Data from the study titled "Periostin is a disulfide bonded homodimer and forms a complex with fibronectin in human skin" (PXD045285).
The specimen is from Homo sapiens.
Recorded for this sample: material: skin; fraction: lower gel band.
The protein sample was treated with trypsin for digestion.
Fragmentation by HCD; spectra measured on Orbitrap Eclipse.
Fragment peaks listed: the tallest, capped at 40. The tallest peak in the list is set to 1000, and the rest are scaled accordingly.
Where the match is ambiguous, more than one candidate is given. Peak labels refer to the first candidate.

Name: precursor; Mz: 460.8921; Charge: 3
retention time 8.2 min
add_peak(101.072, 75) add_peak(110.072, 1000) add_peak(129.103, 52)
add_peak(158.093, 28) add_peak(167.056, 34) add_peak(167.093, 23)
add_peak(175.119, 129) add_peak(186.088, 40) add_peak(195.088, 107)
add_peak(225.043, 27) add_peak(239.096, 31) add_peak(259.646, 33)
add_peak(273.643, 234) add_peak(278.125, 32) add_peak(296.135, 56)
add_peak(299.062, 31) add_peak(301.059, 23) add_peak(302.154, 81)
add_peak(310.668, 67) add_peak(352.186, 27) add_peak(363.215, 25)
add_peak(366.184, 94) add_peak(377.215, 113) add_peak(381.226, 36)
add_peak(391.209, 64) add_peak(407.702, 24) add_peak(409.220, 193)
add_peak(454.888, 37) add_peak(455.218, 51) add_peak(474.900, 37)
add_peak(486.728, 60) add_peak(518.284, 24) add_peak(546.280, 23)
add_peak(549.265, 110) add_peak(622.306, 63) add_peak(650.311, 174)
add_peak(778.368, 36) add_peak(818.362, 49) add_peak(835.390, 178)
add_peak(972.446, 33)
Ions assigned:
y1 175.119
y3 377.215
y5 549.265
y6 650.311
y7 778.368
y8 835.390
y9 972.446
y9^2 486.728
y12^2 622.306
b2 195.088
b3 296.135
b4 409.220
b5 546.280
b5^2 273.643
b6^2 302.154
b7^2 366.184
y1-NH3 158.093
y8-NH3 818.362
b3-H2O 278.125
b4-H2O 391.209
b8-H2O^2 407.702
a2 167.093
a4 381.226
a5 518.284
parent-H2O^3 454.888
parent-NH3^3 455.218
GQ internal 186.088
imm Q 101.072
imm H 110.072
Sequences that fit:
  HGTIHGQTGDTTR (prob. 99%)
Theoretical neutral mass: 1379.6542 Da; Error: +0.2 ppm; Explained intensity: 89%; Protein's organism: Homo sapiens; Observed mass: 1379.654 Da; Stretches of unproven order: G9-D10